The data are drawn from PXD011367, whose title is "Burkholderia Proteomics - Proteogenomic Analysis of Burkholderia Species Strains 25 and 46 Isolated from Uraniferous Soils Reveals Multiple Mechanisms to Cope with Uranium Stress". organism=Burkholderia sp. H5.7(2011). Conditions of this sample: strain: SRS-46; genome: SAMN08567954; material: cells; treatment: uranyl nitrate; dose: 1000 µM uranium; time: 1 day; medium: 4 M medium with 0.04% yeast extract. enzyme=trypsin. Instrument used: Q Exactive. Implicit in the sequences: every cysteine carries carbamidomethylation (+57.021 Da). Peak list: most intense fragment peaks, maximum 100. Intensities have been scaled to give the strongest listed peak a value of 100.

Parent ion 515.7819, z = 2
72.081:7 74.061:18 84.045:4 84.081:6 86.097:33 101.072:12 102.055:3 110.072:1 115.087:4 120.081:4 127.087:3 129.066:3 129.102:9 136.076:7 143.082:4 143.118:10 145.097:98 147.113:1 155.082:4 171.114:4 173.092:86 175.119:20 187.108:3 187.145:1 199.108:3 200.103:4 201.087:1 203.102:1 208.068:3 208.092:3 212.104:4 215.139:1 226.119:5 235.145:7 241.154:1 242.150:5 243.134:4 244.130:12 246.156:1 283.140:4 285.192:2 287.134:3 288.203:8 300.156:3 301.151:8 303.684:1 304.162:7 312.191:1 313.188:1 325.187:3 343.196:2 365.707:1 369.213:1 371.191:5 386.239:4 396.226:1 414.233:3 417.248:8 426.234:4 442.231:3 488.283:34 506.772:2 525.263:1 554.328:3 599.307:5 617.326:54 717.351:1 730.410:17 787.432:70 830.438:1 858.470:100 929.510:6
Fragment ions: y1 (175.119), y2 (304.162), y3 (417.248), y4 (488.283), y5 (617.326), y6 (730.410), y6++ (365.707), y7 (787.432), y8 (858.470), y9 (929.510), b2 (173.092), b3 (244.130), b4 (301.151), b5 (414.233), y2-NH3 (287.134), b2-H2O (155.082), b3-H2O (226.119), b4-H2O (283.140), b5-H2O (396.226), b6-H2O (525.263), a1 (74.061), a2 (145.097), a5 (386.239), parent-H2O++ (506.772), internal AG-CO (101.072), internal AA-CO (115.087), internal AG (129.066), internal AA (143.082), internal GL-CO (143.118), internal GL (171.114), internal AAG (200.103), internal EA (201.087), internal LE-CO (215.139), internal AGL (242.150), internal LE (243.134), internal GLE (300.156), internal AAGL (313.188), internal AGLE (371.191), Imm-E-H2O (84.045), Imm-L/I (86.097), Imm-E (102.055)
Assignment: TAAGLEAIER
Confidence: 99%
Modified residues: none
Molecular formula: C43H75N13O16
Error: +3.7 ppm
Bonds covered: 9 of 9
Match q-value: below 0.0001
Protein match: 2-dehydro-3-deoxy-phosphogluconate aldolase (eda, A0A102PNW3)
Residues: 46-55
Neutral mass: 1029.549 Da
Residues the ladder does not order: none